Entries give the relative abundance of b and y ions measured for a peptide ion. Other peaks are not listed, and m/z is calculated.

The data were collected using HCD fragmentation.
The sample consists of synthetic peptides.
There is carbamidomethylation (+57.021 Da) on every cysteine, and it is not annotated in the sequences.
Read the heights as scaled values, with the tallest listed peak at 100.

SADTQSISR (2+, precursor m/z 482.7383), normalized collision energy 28
159.076   57.0 (b2)
175.119   18.8 (y1)
262.151   18.4 (y2)
274.103   20.1 (b3)
375.151   13.9 (b4)
375.235   10.5 (y3)
403.704   3.2 (y7++)
462.267   57.4 (y4)
590.326   39.5 (y5)
691.373   46.8 (y6)
806.400   100.0 (y7)

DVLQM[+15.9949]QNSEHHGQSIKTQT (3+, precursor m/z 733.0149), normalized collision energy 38
120.066   8.9 (y1)
215.103   100.0 (b2)
248.124   11.9 (y2)
328.187   20.0 (b3)
349.172   7.6 (y3)
456.245   5.6 (b4)
477.267   31.9 (y4)
500.265   7.1 (y9++)
568.794   4.5 (y10++)
590.351   4.4 (y5)
603.281   4.1 (b5)
676.831   5.4 (y12++)
677.383   7.9 (y6)
733.853   9.7 (y13++)
862.463   15.9 (y8)
871.400   5.2 (y15++)
999.522   7.3 (y9)

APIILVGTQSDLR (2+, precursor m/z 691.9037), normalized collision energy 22
169.097   10.3 (b2)
175.119   2.9 (y1)
282.181   23.2 (b3)
288.203   16.6 (y2)
395.265   32.5 (b4)
403.230   3.7 (y3)
490.262   7.0 (y4)
494.775   2.1 (y9++)
508.349   42.0 (b5)
551.317   4.1 (y10++)
607.418   50.8 (b6)
607.859   4.0 (y11++)
618.321   9.5 (y5)
656.385   13.7 (y12++)
664.439   9.9 (b7)
719.368   18.7 (y6)
765.487   2.5 (b8)
776.390   100.0 (y7)
875.458   67.6 (y8)
893.545   3.7 (b9)
988.542   52.8 (y9)
1095.604   11.1 (b11)
1101.626   26.6 (y10)
1214.710   8.1 (y11)

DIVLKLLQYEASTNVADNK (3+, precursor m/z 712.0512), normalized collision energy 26
147.113   3.8 (y1)
229.118   71.8 (b2)
261.156   29.4 (y2)
328.187   50.4 (b3)
376.183   18.5 (y3)
381.193   3.4 (y7++)
424.709   3.4 (y8++)
441.271   14.9 (b4)
447.220   45.6 (y4)
460.228   4.4 (y9++)
462.300   13.2 (b8++)
543.832   22.0 (b9++)
546.288   16.9 (y5)
569.366   3.1 (b5)
606.281   9.8 (y11++)
608.353   25.6 (b10++)
643.871   17.4 (b11++)
660.331   47.4 (y6)
670.310   3.7 (y12++)
682.450   11.7 (b6)
687.387   17.9 (b12++)
761.379   36.9 (y7)
795.534   30.4 (b7)
844.467   14.7 (b15++)
847.441   29.6 (y15++)
848.411   84.1 (y8)
903.983   44.8 (y16++)
919.448   100.0 (y9)
923.592   62.6 (b8)
953.518   90.1 (y17++)
1048.491   27.6 (y10)
1086.656   26.3 (b9)
1211.554   23.4 (y11)
1215.698   18.0 (b10)
1286.735   4.0 (b11)